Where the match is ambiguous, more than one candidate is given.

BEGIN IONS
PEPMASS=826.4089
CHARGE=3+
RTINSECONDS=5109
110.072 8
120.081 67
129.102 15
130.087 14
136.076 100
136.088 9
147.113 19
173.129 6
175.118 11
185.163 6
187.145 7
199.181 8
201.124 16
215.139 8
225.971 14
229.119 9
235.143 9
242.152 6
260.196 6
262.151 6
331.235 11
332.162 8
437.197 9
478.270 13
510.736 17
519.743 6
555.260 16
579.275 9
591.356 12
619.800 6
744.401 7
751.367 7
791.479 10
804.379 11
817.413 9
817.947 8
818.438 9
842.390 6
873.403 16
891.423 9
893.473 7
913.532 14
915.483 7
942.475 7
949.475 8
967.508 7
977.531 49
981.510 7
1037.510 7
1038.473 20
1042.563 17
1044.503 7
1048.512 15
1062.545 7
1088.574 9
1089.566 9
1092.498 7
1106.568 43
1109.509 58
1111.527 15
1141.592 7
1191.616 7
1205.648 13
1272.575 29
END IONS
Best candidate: YPGC[+57.0215]VNLSFAYVEGESLLM[+15.9949]ALK
Estimated probability: 99%
Modified residues: carbamidomethylation on C4 and oxidation on M19; Chemical formula: C112H173N25O34S2; Calculated mass: 2476.2018 Da; Mass error: +1.2 ppm; Share of listed intensity explained: 62%; Backbone bonds with an ion: 12 of 21; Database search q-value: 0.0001; Neutral mass: 2476.205 Da; Order not fixed by the main ion series: Y1-L7, S8-F9, G14-E15, S16-L17
Labelled peaks: imm F at 120.081; y(1)-H2O at 129.102; y(1)-NH3 at 130.087; imm Y at 136.076; y(1) at 147.113; int LS-CO at 173.129; int LS at 201.124; int VE at 229.119; y(2) at 260.196; y(3) at 331.235; int LM[+15.9949]A at 332.162; y(4) at 478.270; y(5) at 591.356; y(7) at 791.479; b(7) at 804.379; b(8)-H2O at 873.403; y(9)-CH4SO at 913.532; y(17)-NH3++ at 942.475; y(9) at 977.531; b(9) at 1038.473; y(10)-H2O at 1088.574; y(10) at 1106.568; b(10) at 1109.509; y(11) at 1205.648; b(11) at 1272.575

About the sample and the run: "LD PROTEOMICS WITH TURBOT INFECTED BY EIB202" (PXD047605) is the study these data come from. Taxon: Scophthalmus maximus. Sample conditions: material: liver lipid droplets; time: 48 hours post-injection; treatment: PBS injection (control). The peptides result from digestion with trypsin. Fragmentation was carried out by HCD, with Q Exactive HF as the instrument.